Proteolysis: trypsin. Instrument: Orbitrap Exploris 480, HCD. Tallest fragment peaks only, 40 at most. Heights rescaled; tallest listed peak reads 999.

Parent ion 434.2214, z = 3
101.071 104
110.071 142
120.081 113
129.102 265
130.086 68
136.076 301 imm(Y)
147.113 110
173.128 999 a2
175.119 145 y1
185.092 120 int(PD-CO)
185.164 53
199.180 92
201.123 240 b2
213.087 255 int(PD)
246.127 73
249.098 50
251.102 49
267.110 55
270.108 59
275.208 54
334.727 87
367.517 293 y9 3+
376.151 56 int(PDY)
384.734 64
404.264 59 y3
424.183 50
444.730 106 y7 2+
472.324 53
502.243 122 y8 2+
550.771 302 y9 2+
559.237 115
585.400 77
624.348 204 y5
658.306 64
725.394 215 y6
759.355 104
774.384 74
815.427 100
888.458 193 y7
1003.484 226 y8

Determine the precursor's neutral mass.
Taking the proton mass 1.00728 off the m/z and then multiplying by 3 gives 1299.642 Da.

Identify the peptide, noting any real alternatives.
{"TVPDYTGYTKR": "99%"}